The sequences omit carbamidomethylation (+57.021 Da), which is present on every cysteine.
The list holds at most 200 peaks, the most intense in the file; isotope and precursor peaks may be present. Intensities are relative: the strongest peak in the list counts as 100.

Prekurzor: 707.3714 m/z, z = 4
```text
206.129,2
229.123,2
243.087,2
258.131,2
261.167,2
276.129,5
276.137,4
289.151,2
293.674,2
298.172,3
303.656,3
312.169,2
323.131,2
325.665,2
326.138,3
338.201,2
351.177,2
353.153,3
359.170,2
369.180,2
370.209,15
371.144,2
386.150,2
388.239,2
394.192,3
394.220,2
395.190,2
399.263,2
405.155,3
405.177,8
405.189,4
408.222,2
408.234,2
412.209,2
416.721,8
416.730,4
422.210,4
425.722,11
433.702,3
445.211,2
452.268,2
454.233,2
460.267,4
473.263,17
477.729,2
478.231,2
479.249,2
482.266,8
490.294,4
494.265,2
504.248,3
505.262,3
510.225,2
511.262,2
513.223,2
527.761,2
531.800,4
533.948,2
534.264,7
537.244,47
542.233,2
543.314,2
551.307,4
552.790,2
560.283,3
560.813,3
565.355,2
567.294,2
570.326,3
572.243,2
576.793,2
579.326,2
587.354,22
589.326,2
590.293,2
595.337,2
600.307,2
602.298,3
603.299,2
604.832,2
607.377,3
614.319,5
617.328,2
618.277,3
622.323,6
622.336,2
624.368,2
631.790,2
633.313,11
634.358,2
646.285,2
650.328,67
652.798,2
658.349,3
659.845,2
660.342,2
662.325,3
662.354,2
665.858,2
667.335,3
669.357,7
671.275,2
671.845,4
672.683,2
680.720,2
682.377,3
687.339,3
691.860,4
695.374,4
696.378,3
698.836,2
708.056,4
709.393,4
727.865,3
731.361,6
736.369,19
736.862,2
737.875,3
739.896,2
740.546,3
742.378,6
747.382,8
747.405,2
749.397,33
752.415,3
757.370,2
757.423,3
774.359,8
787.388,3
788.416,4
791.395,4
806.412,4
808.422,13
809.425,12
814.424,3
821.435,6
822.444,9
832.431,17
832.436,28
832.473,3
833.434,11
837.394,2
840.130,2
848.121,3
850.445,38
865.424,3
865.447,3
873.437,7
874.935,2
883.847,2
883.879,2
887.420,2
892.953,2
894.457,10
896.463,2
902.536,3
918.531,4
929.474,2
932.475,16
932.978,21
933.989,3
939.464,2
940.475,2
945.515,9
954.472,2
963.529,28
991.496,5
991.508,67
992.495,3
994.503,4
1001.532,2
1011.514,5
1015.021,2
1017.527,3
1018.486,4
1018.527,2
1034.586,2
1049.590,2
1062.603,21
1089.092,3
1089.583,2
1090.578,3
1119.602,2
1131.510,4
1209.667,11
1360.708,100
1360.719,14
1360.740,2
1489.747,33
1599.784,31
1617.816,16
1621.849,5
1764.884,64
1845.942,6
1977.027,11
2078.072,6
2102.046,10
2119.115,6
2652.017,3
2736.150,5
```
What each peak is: 490.294: y4 | 587.354: y5 | 747.382: y6 | 894.457: y7 | 991.508: y8 | 1119.602: y9 | 1360.708: y12 | 454.233: y12^3 | 1489.747: y13 | 1617.816: y14 | 1764.884: y15 | 932.475: y16^2 | 1977.027: y17 | 2078.072: y18 | 1089.092: y19^2 | 422.210: b4 | 537.244: b5 | 650.328: b6 | 325.665: b6^2 | 749.397: b7 | 850.445: b8 | 425.722: b8^2 | 963.529: b9 | 482.266: b9^2 | 1062.603: b10 | 531.800: b10^2 | 1209.667: b11 | 669.357: b12^2 | 570.326: y5-NH3 | 551.307: y9-H2O^2 | 671.845: y12-H2O^2 | 736.369: y13-H2O^2 | 736.862: y13-NH3^2 | 1599.784: y14-H2O | 1845.942: y16-H2O | 405.189: b4-NH3 | 633.313: b6-NH3 | 832.431: b8-H2O | 416.721: b8-H2O^2 | 945.515: b9-H2O | 473.263: b9-H2O^2 | 394.220: a4 | 622.336: a6 | 822.444: a8 | 276.137: internal-FQ | 370.209: internal-PGSK | 405.177: internal-FQE | 504.248: internal-VFQE | 833.434: b8-H2O+i | 932.978: y16^2+i
First choice: HIGNDIVTIVFQEPGSKPFCPTTIR
Chance of being right: 99%
Competing matches: nothing close
Mods: only the fixed ones; Chemical formula: C127H200N34O37S; Calculated monoisotopic mass: 2825.4534 Da; Precursor error: +1.1 ppm; Matched intensity: 64%; Protein: Signal-induced proliferation-associated protein 1 (Sipa1, P46062); Residues: 422-446; Taxon: Mus musculus; Order not fixed by the main ion series: H1-N4, P14-S16, T22-R25

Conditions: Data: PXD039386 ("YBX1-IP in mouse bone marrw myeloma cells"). Sampled organism(s): Mus musculus. The sample: material: bone marrow myeloma cells; treatment: immunoprecipitation with anti-YBX1 antibody; extract: YBX1 immunoprecipitate, in-gel trypsin digest. The peptides result from digestion with trypsin. Instrument: Q Exactive HF (fragmentation by CID).